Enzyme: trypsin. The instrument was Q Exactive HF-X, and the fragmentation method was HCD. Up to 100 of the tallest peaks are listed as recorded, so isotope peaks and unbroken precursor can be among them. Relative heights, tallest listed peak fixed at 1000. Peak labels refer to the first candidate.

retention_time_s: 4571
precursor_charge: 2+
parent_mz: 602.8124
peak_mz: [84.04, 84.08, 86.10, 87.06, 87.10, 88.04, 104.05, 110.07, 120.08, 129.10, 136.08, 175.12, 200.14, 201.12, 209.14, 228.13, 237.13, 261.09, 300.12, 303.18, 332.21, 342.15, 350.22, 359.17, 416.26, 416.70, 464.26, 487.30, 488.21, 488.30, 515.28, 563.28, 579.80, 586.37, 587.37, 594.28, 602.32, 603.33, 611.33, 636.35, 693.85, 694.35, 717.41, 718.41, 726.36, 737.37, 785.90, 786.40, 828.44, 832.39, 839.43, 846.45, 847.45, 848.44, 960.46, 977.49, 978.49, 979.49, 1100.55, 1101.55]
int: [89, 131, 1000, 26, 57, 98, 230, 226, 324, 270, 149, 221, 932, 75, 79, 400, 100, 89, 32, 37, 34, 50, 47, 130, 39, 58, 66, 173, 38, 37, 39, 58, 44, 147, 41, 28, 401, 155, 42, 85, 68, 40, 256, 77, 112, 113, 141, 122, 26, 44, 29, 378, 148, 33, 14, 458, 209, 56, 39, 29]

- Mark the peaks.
    175.12 y1
  416.26 y3
  487.30 y4
  586.37 y5
  717.41 y6
  846.45 y7
  977.49 y8
  228.13 b2
  359.17 b3
  488.21 b4
  828.44 y7-H2O
  960.46 y8-NH3
  342.15 b3-NH3
  87.06 a1
  200.14 a2
  261.09 ME internal
  84.04 immonium E-H2O
  86.10 immonium L/I
  104.05 immonium M
  87.10 immonium L/I isotope
  587.37 y5 isotope
  718.41 y6 isotope
  847.45 y7 isotope
  978.49 y8 isotope
  979.49 y8 2nd isotope

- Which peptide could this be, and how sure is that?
  NLMEMVAQLR
Match probability: 0.99
Competing matches: -